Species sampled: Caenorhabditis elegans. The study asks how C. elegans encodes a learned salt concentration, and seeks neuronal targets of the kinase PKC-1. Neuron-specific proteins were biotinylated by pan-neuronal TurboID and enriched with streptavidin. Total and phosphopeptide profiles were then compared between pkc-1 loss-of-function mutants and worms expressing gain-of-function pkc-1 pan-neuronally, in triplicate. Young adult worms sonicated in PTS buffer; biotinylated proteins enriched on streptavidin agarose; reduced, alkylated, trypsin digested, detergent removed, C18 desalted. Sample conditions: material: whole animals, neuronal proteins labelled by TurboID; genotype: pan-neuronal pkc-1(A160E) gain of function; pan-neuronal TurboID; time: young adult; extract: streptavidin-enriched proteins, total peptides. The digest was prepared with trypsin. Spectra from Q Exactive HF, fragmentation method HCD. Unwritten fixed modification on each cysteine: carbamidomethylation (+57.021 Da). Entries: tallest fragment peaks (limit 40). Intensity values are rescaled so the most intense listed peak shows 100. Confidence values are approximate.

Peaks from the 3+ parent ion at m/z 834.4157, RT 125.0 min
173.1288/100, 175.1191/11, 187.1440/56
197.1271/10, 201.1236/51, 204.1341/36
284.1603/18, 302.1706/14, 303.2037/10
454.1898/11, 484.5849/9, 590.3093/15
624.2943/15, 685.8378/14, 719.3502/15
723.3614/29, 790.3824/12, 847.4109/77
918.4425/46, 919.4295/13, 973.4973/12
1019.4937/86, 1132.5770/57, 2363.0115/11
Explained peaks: 173.1288 -> VT-CO internal | 175.1191 -> y1 | 201.1236 -> VT internal | 454.1898 -> b4 | 590.3093 -> y5 | 624.2943 -> b6 | 719.3502 -> y6 | 723.3614 -> b7 | 790.3824 -> y7 | 847.4109 -> y8 | 918.4425 -> y9 | 1019.4937 -> y10 | 1132.5770 -> y11
Assignment: VGCHVAVTQFGNVLTAGAECALAR
Match confidence: very likely, 90%
Mass error: -2.5 ppm | Intensity explained: 72% | From protein: WD_REPEATS_REGION domain-containing protein (CELE_F49D11.10, A7DT40) | Residues: 255-278 | Precursor neutral mass: 2500.225 Da